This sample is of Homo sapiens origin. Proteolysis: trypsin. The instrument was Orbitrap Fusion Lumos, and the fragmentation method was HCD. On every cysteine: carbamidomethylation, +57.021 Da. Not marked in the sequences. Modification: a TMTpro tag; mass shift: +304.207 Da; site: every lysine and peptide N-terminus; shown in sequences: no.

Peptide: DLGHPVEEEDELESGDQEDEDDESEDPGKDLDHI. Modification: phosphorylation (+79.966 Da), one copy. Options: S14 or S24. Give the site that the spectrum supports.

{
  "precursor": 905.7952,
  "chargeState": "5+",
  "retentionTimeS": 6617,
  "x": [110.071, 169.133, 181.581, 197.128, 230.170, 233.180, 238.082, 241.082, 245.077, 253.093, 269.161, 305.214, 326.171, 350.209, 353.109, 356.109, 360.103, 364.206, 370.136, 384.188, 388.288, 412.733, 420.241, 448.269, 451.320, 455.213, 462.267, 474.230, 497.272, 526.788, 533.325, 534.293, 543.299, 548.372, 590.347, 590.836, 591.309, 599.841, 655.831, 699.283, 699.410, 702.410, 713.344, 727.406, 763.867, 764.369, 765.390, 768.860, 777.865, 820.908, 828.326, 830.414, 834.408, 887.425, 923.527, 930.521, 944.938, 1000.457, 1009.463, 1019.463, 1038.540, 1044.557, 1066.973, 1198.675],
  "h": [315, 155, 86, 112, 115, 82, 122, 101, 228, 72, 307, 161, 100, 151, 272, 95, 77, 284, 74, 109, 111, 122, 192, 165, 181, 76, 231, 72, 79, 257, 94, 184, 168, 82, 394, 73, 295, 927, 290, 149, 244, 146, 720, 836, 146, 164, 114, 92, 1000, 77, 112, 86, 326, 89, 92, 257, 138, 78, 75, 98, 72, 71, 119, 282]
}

The modification is on S14: DLGHPVEEEDELES(ph)GDQEDEDDESEDPGKDLDHI. For y11^2+ at 765.390, y14^2+ at 944.938 and y16^2+ at 1066.973, S14 gives a match and placement on S24 gives none.

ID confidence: almost certain
Assigned peaks: 777.865 b11^2+; 599.841 y8^2+; 727.406 b4; 713.344 b10^2+; 590.347 b3; 834.408 b12^2+; 110.071 imm H; 269.161 y2; 591.309 b8^2+; 655.831 b9^2+; 364.206 b4^2+; 1198.675 y8; 930.521 int(PGKDLD); 526.788 b7^2+; 699.410 a4; 462.267 b6^2+; 245.077 int(ED); 420.241 b1; 305.214 tag ion; 169.133 int(PV-28); 699.283 int(PVEEED); 702.410 int(DPGK); 944.938 y14^2+; 412.733 b5^2+; 1066.973 y16^2+; 765.390 y11^2+; 197.128 int(PV); 384.188 y3; 326.171 int(PVE); 1019.463 b16-98^2+; 533.325 b2; 768.860 b11-18^2+; 923.527 b6; 887.425 y13^2+; 497.272 y4; 1000.457 y15-18^2+; 360.103 int(DED); 820.908 y12-18^2+; 455.213 int(PVEE); 1009.463 y15^2+; 590.836 y8-18^2+; 253.093 int(DH)